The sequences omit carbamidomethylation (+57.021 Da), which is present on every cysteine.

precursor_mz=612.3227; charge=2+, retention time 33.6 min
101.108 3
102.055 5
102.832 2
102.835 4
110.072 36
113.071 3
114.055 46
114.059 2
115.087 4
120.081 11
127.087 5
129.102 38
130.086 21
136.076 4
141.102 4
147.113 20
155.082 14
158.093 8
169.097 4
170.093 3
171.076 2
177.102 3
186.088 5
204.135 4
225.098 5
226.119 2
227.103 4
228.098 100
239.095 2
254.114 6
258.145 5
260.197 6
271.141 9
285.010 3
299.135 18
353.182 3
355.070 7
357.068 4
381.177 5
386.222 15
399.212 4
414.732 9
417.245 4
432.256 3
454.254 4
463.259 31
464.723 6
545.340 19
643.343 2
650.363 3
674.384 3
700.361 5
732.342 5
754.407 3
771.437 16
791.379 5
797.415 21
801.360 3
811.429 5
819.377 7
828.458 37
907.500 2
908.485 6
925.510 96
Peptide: [Acetyl]-ANAPGPEIREK, almost certain, 99%
Mods: acetylation on the N-terminus
Chemical formula: C52H86N16O18
Calculated mass: 1222.6306 Da
Error: +0.2 ppm
Matched intensity: 76%
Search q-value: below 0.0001
Species: Mus musculus
Observed mass: 1222.631 Da
Order not fixed by the main ion series: R9-E10
Annotation:
mz,ion
147.11,y1+
432.26,y3+
545.34,y4+
674.38,y5+
771.44,y6+
386.22,y6++
828.46,y7+
414.73,y7++
925.51,y8+
463.26,y8++
114.06,b1+
228.10,b2+
299.14,b3+
129.10,y1-H2O+
130.09,y1-NH3+
258.15,y2-H2O+
754.41,y6-NH3+
811.43,y7-NH3+
907.50,y8-H2O+
908.49,y8-NH3+
454.25,y8-H2O++
271.14,a3+
127.09,int. PG-CO
141.10,int. AP-CO
155.08,int. PG
158.09,int. NA-CO
169.10,int. AP
186.09,int. NA
226.12,int. APG
227.10,int. PE
381.18,int. PGPE
650.36,int. PGPEIR
101.11,K immonium
102.06,E immonium

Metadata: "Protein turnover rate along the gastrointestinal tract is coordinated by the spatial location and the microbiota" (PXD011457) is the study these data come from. The sample was taken from Mus musculus. Protease used: trypsin. MS2 fragmentation method: HCD.